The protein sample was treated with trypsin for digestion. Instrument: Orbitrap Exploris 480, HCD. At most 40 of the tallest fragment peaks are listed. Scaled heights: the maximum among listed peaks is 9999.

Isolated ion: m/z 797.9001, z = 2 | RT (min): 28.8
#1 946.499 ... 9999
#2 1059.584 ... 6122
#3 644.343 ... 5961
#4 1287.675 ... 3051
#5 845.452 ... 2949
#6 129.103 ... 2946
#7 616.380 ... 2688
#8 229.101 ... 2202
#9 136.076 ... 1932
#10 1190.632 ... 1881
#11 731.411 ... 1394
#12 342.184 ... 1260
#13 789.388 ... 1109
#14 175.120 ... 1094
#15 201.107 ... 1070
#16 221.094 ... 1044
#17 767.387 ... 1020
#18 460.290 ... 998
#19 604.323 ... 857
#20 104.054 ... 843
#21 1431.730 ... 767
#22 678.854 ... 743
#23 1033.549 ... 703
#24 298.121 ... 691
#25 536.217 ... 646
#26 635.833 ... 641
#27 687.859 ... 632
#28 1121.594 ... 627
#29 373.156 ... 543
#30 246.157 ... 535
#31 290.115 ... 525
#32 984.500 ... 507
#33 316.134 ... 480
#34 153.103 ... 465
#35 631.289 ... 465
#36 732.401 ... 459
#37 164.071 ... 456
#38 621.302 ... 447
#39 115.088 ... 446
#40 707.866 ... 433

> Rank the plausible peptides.
FGSPM(+15.99)ITNDGVTIAR - almost certain

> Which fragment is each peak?
imm. M	104.05
y1	175.12
y2	246.16
y4	460.29
b5	536.22
y6	616.38
b6-H2O	631.29
y7	731.41
precursor-NH3²⁺	789.39
y8	845.45
y9	946.50
y10	1059.58

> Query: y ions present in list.
y1, y2, y4, y6, y7, y8, y9 and y10.

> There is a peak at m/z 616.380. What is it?
It is y6 at m/z 616.380: the last 6 residues (GVTIAR), charge 1+.

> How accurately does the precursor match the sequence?
The theoretical value, m/z 797.8983, yields a relative error of +2.2 ppm.